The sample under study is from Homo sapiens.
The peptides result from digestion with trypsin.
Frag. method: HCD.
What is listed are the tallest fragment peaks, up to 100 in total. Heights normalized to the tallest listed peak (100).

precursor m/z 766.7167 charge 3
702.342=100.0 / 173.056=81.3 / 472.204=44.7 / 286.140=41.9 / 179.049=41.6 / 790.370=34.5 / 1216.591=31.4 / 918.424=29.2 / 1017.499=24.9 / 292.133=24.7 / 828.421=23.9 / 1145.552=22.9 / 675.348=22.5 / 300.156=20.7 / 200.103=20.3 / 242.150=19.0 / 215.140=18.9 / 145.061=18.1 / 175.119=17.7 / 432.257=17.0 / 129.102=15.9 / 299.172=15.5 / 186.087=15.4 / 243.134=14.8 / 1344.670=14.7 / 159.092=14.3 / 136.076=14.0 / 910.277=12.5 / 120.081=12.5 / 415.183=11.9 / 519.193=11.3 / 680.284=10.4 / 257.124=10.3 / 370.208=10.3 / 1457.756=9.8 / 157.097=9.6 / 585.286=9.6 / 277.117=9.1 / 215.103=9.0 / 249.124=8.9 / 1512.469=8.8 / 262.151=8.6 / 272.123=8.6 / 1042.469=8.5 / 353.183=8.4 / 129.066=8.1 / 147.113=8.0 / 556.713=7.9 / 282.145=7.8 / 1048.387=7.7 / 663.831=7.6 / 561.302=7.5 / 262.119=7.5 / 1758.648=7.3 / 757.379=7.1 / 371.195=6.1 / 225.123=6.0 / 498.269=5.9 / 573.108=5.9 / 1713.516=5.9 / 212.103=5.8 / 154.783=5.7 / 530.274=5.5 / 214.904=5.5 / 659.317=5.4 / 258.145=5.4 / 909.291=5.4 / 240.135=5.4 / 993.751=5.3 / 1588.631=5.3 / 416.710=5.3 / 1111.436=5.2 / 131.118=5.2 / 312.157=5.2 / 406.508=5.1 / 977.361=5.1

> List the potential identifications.
  (+43.01)-ELEGLAGQLQAQVQDNEGLSR [99%]

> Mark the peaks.
129.066 = int AG; 145.061 = a1; 173.056 = b1; 175.119 = y1; 186.087 = int GQ; 200.103 = int QA; 215.140 = int LE-CO; 225.123 = int LE-H2O; 242.150 = int QL; 243.134 = int LE; 257.124 = int AGQ; 258.145 = a2; 262.151 = y2; 282.145 = int LEG-H2O; 286.140 = b2; 299.172 = int GQL; 300.156 = int LEG; 370.208 = int QLQ; 371.195 = int EGLA; 415.183 = b3; 432.257 = y4; 472.204 = b4; 561.302 = y5; 585.286 = b5; 663.831 = y12-H2O++; 675.348 = y6; 790.370 = y7; 918.424 = y8; 1017.499 = y9; 1145.552 = y10; 1216.591 = y11

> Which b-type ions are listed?
b1, b2, b3, b4 and b5.